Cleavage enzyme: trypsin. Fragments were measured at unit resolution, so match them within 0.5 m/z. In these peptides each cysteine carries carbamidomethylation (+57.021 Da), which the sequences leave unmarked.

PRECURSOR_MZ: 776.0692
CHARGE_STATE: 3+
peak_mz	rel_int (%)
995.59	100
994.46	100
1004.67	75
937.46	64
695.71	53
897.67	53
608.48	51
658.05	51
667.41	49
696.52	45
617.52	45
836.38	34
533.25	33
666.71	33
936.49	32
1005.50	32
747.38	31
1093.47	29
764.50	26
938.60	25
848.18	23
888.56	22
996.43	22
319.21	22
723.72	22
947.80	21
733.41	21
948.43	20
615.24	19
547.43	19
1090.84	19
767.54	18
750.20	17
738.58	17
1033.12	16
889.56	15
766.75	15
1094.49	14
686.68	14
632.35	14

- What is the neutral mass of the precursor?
  Mass (neutral) 2325.186 Da, computed as (m/z − 1.00728) × 3.

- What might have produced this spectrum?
  LHLQTEVDPSLVGGM[+15.9949]TVTIGDK [99%]

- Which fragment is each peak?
  319.21 y3+
533.25 y5+
632.35 y6+
733.41 y7+
937.46 y9+
994.46 y10+
1093.47 y11+
547.43 y11++
738.58 y21+++
936.49 b8+
617.52 b11++
666.71 b12++
723.72 b14++
848.18 b16++
897.67 b17++
947.80 b18++
1004.67 b19++
1033.12 b20++
1090.84 b21++
615.24 y6-NH3+
608.48 b11-H2O++
658.05 b12-H2O++
888.56 b17-H2O++
995.59 b19-H2O++
695.71 y14++ or b13++
938.60 y9+ iso1
1094.49 y11+ iso1

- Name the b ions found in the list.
  b8, b11, b12, b14, b16, b17, b18, b19, b20 and b21.

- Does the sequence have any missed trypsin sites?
  No, none.